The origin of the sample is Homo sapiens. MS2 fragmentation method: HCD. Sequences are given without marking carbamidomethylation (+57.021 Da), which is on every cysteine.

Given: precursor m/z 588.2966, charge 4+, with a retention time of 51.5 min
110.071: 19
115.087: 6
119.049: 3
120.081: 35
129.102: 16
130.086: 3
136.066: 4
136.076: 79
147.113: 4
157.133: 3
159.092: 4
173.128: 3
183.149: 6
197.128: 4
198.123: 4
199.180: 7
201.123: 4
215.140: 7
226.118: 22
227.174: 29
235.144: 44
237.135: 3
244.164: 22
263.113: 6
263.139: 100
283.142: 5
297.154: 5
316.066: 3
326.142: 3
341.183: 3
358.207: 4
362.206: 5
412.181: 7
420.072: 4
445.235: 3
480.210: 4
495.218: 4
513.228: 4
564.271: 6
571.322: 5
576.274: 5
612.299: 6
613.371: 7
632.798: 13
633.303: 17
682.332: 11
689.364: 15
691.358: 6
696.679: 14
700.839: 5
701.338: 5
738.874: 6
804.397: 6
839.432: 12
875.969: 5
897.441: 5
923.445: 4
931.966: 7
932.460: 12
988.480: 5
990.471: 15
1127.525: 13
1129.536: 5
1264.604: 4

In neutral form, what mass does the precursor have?
2349.157 Da, obtained as 4 × (m/z − 1.00728).

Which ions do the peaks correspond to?
147.113 (y1+), 244.164 (y2+), 358.207 (y3+), 445.235 (y4+), 576.274 (y5+), 689.364 (y6+), 804.397 (y7+), 990.471 (y8+), 1127.525 (y9+), 564.271 (y9++), 1264.604 (y10+), 632.798 (y10++), 682.332 (y11++), 738.874 (y12++), 931.966 (y16++), 696.679 (y18+++), 263.139 (b2+), 129.102 (y1-H2O+), 130.086 (y1-NH3+), 341.183 (y3-NH3+), 923.445 (y16-NH3++), 988.480 (b17-NH3++), 235.144 (a2+), 173.128 (int(TV-CO)), 198.123 (int(PQ-CO)), 201.123 (int(TV)), 226.118 (int(PQ)), 237.135 (int(VH)), 297.154 (int(PQA)), 412.181 (int(PQAD)), 513.228 (int(PQADT)), 612.299 (int(PQADTV)), 110.071 (H immonium), 136.076 (Y immonium), 159.092 (W immonium), 633.303 (y10++ 13C), 932.460 (y16++ 13C)

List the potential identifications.
VYPQADTVIVHHWDIMSNPK
Match confidence: firm

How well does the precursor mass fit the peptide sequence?
m/z calculated: 588.2967. Resulting error: -0.1 ppm.

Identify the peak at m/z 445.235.
m/z 445.235 corresponds to y4+, i.e. the last 4 residues (SNPK), charge 1+.